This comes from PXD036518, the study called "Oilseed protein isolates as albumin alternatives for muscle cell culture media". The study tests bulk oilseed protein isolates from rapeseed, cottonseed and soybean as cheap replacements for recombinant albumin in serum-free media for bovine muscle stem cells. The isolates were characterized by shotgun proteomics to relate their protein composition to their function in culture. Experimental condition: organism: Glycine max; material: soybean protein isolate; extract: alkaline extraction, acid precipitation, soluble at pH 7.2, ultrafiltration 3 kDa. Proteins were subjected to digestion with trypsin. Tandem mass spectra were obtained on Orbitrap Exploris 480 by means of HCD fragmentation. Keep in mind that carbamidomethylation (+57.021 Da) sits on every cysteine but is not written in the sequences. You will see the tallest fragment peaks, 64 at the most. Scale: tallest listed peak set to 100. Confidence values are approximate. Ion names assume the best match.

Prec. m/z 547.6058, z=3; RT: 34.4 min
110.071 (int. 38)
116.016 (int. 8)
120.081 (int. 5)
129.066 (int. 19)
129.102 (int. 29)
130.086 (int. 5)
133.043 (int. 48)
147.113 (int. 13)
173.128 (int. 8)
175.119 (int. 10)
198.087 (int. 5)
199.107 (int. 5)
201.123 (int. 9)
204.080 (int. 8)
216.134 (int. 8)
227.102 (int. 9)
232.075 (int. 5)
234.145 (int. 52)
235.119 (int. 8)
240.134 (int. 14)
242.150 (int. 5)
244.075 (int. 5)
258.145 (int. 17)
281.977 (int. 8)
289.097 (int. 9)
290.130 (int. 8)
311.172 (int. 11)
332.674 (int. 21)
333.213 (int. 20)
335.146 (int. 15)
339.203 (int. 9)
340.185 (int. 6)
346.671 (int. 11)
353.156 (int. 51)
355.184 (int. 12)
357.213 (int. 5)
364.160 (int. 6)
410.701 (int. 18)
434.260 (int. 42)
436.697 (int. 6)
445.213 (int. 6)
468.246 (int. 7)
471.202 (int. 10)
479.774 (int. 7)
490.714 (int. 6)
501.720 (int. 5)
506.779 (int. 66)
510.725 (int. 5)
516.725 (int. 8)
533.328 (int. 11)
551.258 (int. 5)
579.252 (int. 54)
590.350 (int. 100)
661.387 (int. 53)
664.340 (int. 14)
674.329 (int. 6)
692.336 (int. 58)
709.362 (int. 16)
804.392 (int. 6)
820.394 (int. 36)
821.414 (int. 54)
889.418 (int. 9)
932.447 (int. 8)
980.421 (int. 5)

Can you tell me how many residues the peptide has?
The peptide has 15 residues.

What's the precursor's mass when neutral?
From (m/z − 1.00728) × 3 we get 1639.796 Da.

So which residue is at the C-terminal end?
Lysine [K].

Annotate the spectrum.
y1	147.11
y2	234.15
y3	333.21
y4	434.26
y5	533.33
y6	590.35
y7	661.39
y8	821.41
b3	353.16
b5	579.25
b5++	290.13
b6	692.34
b6++	346.67
b7	820.39
b7++	410.70
b8	980.42
b8++	490.71
y1-H2O	129.10
y1-NH3	130.09
y2-H2O	216.13
y8-NH3	804.39
y9-NH3	932.45
b2-H2O	198.09
b3-H2O	335.15
b6-H2O	674.33
a5	551.26
a6	664.34
internal AG	129.07
internal VT-CO	173.13
internal PE-CO	199.11
internal VT	201.12
internal CA-CO	204.08
internal PE	227.10
internal CA	232.08
internal HP	235.12
internal GVT-H2O	240.13
internal LQ	242.15
internal GVT	258.15
internal QC	289.10
internal PEL	340.19
internal GVTV	357.21
internal HPE	364.16
internal PELQ	468.25
Imm-H	110.07
Imm-C(cam)	133.04

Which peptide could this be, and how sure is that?
SQHPELQCAGVTVSK (confidence 99%)

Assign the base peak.
Peak at m/z 590.350, assigned y6: the last 6 residues (GVTVSK), charge 1+.

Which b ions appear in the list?
b3, b5, b6, b7 and b8.

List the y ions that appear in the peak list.
y1, y2, y3, y4, y5, y6, y7 and y8.

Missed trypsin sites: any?
It has none.